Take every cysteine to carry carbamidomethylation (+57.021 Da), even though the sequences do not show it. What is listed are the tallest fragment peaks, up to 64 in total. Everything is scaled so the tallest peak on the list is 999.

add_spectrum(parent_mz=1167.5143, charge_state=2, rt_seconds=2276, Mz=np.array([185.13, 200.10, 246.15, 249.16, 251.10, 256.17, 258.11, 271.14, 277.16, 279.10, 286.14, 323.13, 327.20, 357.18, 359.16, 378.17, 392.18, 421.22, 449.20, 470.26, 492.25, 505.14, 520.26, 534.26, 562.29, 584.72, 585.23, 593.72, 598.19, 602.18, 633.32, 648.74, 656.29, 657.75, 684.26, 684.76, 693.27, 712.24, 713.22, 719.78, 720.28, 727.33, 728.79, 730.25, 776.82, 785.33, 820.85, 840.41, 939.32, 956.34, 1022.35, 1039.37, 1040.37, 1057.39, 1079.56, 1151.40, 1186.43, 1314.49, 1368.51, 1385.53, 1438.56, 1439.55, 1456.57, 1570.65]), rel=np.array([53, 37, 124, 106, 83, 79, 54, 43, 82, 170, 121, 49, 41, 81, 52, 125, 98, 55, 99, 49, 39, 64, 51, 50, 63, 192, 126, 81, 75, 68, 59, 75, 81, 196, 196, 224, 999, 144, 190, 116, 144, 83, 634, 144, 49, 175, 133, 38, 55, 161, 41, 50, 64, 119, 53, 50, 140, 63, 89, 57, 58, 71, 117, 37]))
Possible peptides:
  QPNCDDPETEQAALAAVDYIN | 90%
Calculated mass: 2333.0118 Da | Backbone bonds with an ion: 8 of 20 | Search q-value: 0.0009 | Protein: Alpha-2-HS-glycoprotein (AHSG, A0A384D8Z2) | Order not shown by the fragments: Q1-D6, P7-E8, L14-Y19, I20-N21
Interpreted peaks: {"246.15": "y2", "256.17": "int(AAL)", "271.14": "int(QAA)", "286.14": "int(AVD)", "323.13": "b3-17", "327.20": "int(AALA)", "357.18": "int(AAVD)", "359.16": "int(TEQ)", "378.17": "int(VDY)", "392.18": "y3-17", "449.20": "int(AVDY)", "505.14": "int(NCDD)", "598.19": "b5-17", "656.29": "int(PETEQA)", "712.24": "b6-18", "713.22": "b6-17", "730.25": "b6", "939.32": "b8-17", "956.34": "b8", "1039.37": "b9-18", "1040.37": "b9-17", "1057.39": "b9", "1186.43": "b10", "1314.49": "b11", "1368.51": "b12-17", "1385.53": "b12", "1438.56": "b13-18", "1439.55": "b13-17", "1456.57": "b13"}

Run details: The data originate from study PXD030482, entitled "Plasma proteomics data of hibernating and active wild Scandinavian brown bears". The sample was taken from Ursus arctos arctos. Conditions of this sample: material: blood plasma (EDTA); extract: 50K MWCO filter permeate. Proteolytic enzyme: trypsin. Acquisition details: instrument Q Exactive HF, fragmentation HCD.